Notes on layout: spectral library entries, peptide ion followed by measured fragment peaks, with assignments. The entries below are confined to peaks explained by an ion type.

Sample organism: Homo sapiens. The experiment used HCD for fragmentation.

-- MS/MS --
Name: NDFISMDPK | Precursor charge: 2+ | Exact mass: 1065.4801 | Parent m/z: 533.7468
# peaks
120.08: 35 = imm. F
129.10: 10 = y1-H2O
147.11: 9 = y1
201.12: 5 = internal IS
202.08: 23 = a2
226.15: 9 = y2-H2O
230.08: 62 = b2
235.11: 6 = internal DF-CO
244.17: 100 = y2
263.10: 5 = internal DF
349.15: 7 = a3
359.13: 4 = b3-H2O
359.19: 7 = y3
360.12: 8 = b3-NH3
377.15: 81 = b3
473.21: 4 = b4-NH3
490.23: 16 = b4
577.26: 95 = b5
690.35: 77 = y6
837.41: 75 = y7
952.44: 11 = y8
How sure: 0.99

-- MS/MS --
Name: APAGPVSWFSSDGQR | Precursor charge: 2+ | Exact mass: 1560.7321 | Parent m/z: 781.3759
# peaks
120.08: 7 = imm. F
127.09: 3 = internal GP-CO
141.10: 32 = a2
155.08: 8 = internal GP
159.09: 3 = imm. W
169.10: 39 = b2
169.13: 14 = internal PV-CO
175.12: 11 = y1
197.13: 6 = internal PV
222.12: 9 = b3-H2O
226.12: 20 = internal PAG
240.14: 15 = b3
254.15: 6 = internal GPV
269.16: 7 = a4
284.16: 4 = internal PVS
297.16: 24 = b4
323.17: 3 = internal PAGP
325.19: 3 = internal AGPV
341.18: 4 = internal GPVS
360.20: 56 = y3
422.24: 14 = internal PAGPV
465.28: 17 = a6
493.28: 17 = b6
509.27: 6 = internal PAGPVS
580.31: 6 = b7
633.30: 21 = y11++
649.29: 38 = y6
661.81: 11 = y12++
736.85: 3 = y14-H2O++
745.86: 62 = y14++
766.38: 4 = b8
772.37: 8 = precursor-H2O++
772.86: 5 = precursor-NH3++
796.36: 58 = y7
982.44: 54 = y8
1051.46: 4 = y9-H2O
1069.47: 100 = y9
1168.54: 14 = y10
1202.55: 5 = b12
1265.60: 48 = y11
1322.62: 45 = y12
1393.66: 46 = y13
How sure: 0.99

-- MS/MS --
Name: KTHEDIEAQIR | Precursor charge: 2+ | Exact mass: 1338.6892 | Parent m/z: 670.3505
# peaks
158.09: 4 = y1-NH3
175.12: 20 = y1
212.14: 4 = b2-H2O
221.10: 6 = internal TH-H2O
230.15: 3 = b2
239.11: 28 = internal TH
249.10: 7 = internal HE-H2O
267.11: 22 = internal HE
271.18: 4 = y2-NH3
288.20: 4 = y2
339.21: 3 = a3
349.20: 4 = b3-H2O
367.21: 6 = b3
368.16: 9 = internal THE
382.14: 8 = internal HED
416.26: 4 = y3
478.24: 3 = b4-H2O
483.18: 5 = internal THED
487.30: 21 = y4
495.22: 3 = internal HEDI
496.25: 4 = b4
546.77: 4 = y9-H2O++
555.78: 94 = y9++
593.27: 2 = b5-H2O
597.30: 5 = y10-H2O++
606.30: 17 = y10++
611.27: 6 = b5
616.34: 23 = y5
661.35: 9 = precursor-H2O++
724.36: 3 = b6
729.42: 34 = y6
844.45: 69 = y7
853.41: 3 = b7
955.48: 6 = y8-H2O
973.49: 100 = y8
1052.50: 3 = b9
1110.55: 30 = y9
1211.60: 21 = y10
How sure: 0.99

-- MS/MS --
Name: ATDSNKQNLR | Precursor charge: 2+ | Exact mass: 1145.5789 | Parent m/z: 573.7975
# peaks
145.10: 59 = a2
155.08: 9 = b2-H2O
173.09: 51 = b2
175.12: 30 = y1
217.08: 10 = internal TD
270.11: 8 = b3-H2O
288.12: 10 = b3
288.20: 8 = y2
386.73: 12 = y6++
402.25: 54 = y3
430.24: 47 = y7++
478.75: 8 = y8-H2O++
479.24: 8 = y8-NH3++
487.75: 62 = y8++
529.77: 9 = y9-NH3++
530.31: 68 = y4
538.28: 65 = y9++
564.79: 83 = precursor-H2O++
565.29: 86 = precursor-NH3++
658.40: 56 = y5
772.44: 46 = y6
859.48: 56 = y7
957.48: 12 = y8-NH3
974.50: 100 = y8
How sure: 0.99

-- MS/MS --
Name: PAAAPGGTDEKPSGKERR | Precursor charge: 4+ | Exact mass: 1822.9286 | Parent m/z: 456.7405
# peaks
102.06: 32 = imm. E
112.09: 7 = imm. R-NH3
115.09: 18 = internal AA-CO
141.10: 58 = a2
143.08: 29 = internal AA
155.08: 9 = internal PG
166.11: 8 = y2++
169.10: 41 = b2
175.12: 38 = y1
240.13: 44 = b3
283.18: 7 = a4
311.17: 14 = b4
331.22: 6 = y2
406.72: 6 = y7-NH3++
415.24: 46 = y7++
428.18: 12 = internal PGGTD
479.28: 22 = y8++
505.26: 100 = y14+++
534.80: 8 = y9-H2O++
543.80: 28 = y9++
601.32: 23 = y10++
651.84: 8 = y11++
680.35: 18 = y12++
699.86: 17 = y13-H2O++
708.86: 71 = y13++
757.39: 39 = y14++
How sure: 0.99

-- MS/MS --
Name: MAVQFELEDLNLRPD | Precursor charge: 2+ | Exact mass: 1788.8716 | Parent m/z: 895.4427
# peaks
175.09: 16 = a2
203.08: 100 = b2
228.13: 38 = internal VQ
231.10: 41 = y2
277.12: 7 = internal FE
299.17: 10 = internal AVQ
302.15: 33 = b3
387.20: 42 = y3
430.21: 14 = b4
500.28: 13 = y4
614.33: 36 = y5
706.33: 16 = b6
727.41: 44 = y6
842.44: 66 = y7
971.48: 71 = y8
1084.57: 75 = y9
1213.61: 72 = y10
1360.68: 63 = y11
1361.68: 85 = y11 13C
How sure: 0.99